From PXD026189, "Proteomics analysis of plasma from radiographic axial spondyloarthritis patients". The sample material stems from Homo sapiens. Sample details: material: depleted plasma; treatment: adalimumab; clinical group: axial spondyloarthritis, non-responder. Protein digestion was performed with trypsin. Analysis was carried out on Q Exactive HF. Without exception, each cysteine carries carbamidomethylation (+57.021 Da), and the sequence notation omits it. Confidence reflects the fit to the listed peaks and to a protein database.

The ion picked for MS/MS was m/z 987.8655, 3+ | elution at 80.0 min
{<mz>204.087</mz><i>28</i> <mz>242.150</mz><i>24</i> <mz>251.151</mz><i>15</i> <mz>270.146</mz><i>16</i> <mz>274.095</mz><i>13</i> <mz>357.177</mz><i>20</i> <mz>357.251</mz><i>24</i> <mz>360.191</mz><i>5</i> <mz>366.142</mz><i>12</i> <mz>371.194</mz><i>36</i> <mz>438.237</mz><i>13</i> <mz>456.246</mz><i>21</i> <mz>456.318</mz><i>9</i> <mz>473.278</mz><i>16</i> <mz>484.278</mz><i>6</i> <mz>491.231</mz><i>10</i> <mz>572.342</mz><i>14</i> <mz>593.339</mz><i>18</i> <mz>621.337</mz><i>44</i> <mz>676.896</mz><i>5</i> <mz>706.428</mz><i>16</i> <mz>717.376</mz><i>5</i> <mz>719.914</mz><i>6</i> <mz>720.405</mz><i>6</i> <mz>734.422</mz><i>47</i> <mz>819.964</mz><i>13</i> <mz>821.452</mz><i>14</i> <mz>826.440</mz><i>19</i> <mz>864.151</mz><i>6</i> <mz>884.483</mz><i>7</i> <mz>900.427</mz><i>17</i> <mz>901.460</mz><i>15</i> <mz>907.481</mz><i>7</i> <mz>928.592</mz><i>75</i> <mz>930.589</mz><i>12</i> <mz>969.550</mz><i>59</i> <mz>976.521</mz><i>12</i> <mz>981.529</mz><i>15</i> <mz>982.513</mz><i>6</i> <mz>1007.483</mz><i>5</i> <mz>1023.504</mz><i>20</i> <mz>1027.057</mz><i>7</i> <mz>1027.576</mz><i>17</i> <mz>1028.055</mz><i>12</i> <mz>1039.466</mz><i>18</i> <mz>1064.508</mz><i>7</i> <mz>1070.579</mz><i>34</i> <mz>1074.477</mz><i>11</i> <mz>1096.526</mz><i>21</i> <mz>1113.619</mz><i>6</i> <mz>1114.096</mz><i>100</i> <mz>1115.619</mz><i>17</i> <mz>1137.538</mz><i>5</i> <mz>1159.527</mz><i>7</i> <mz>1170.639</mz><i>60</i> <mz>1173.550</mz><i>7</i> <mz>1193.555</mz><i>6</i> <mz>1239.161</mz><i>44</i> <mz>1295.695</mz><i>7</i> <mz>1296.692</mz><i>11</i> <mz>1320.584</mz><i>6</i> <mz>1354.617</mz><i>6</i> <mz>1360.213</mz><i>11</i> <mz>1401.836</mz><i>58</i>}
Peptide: LQELHLSSN(+0.98)GLESLSPEFLRPVPQLR as its M+1 isotope
Chance of being right: 90%
Modified residues: deamidation on N9
Chemical formula: C132H214N36O41
Calculated monoisotopic mass: 2959.5767 Da
Matched intensity: 50%
Measured neutral mass: 2960.575 Da (M+1 peak)
Order not shown by the fragments: L1-Q2, G10-L11, S13-L14, S15-R26
Peak assignments:
{<mz>204.087</mz><i>28</i>[unassigned] <mz>242.150</mz><i>24</i>[b2] <mz>251.151</mz><i>15</i>[int(LH)] <mz>270.146</mz><i>16</i>[unassigned] <mz>274.095</mz><i>13</i>[unassigned] <mz>357.177</mz><i>20</i>[unassigned] <mz>357.251</mz><i>24</i>[unassigned] <mz>360.191</mz><i>5</i>[unassigned] <mz>366.142</mz><i>12</i>[unassigned] <mz>371.194</mz><i>36</i>[b3] <mz>438.237</mz><i>13</i>[unassigned] <mz>456.246</mz><i>21</i>[unassigned] <mz>456.318</mz><i>9</i>[unassigned] <mz>473.278</mz><i>16</i>[unassigned] <mz>484.278</mz><i>6</i>[b4] <mz>491.231</mz><i>10</i>[unassigned] <mz>572.342</mz><i>14</i>[unassigned] <mz>593.339</mz><i>18</i>[a5] <mz>621.337</mz><i>44</i>[b5] <mz>676.896</mz><i>5</i>[unassigned] <mz>706.428</mz><i>16</i>[a6] <mz>717.376</mz><i>5</i>[unassigned] <mz>719.914</mz><i>6</i>[y12²⁺] <mz>720.405</mz><i>6</i>[unassigned] <mz>734.422</mz><i>47</i>[b6] <mz>819.964</mz><i>13</i>[y14²⁺] <mz>821.452</mz><i>14</i>[b7] <mz>826.440</mz><i>19</i>[unassigned] <mz>864.151</mz><i>6</i>[unassigned] <mz>884.483</mz><i>7</i>[y15²⁺] <mz>900.427</mz><i>17</i>[unassigned] <mz>901.460</mz><i>15</i>[unassigned] <mz>907.481</mz><i>7</i>[unassigned] <mz>928.592</mz><i>75</i>[unassigned] <mz>930.589</mz><i>12</i>[unassigned] <mz>969.550</mz><i>59</i>[y17²⁺] <mz>976.521</mz><i>12</i>[unassigned] <mz>981.529</mz><i>15</i>[parent-H2O³⁺] <mz>982.513</mz><i>6</i>[unassigned] <mz>1007.483</mz><i>5</i>[unassigned] <mz>1023.504</mz><i>20</i>[b9] <mz>1027.057</mz><i>7</i>[y18²⁺] <mz>1027.576</mz><i>17</i>[unassigned] <mz>1028.055</mz><i>12</i>[unassigned] <mz>1039.466</mz><i>18</i>[unassigned] <mz>1064.508</mz><i>7</i>[unassigned] <mz>1070.579</mz><i>34</i>[y19²⁺] <mz>1074.477</mz><i>11</i>[unassigned] <mz>1096.526</mz><i>21</i>[unassigned] <mz>1113.619</mz><i>6</i>[unassigned] <mz>1114.096</mz><i>100</i>[y20²⁺] <mz>1115.619</mz><i>17</i>[unassigned] <mz>1137.538</mz><i>5</i>[unassigned] <mz>1159.527</mz><i>7</i>[unassigned] <mz>1170.639</mz><i>60</i>[y21²⁺] <mz>1173.550</mz><i>7</i>[unassigned] <mz>1193.555</mz><i>6</i>[unassigned] <mz>1239.161</mz><i>44</i>[y22²⁺] <mz>1295.695</mz><i>7</i>[y23²⁺] <mz>1296.692</mz><i>11</i>[unassigned] <mz>1320.584</mz><i>6</i>[unassigned] <mz>1354.617</mz><i>6</i>[unassigned] <mz>1360.213</mz><i>11</i>[y24²⁺] <mz>1401.836</mz><i>58</i>[unassigned]}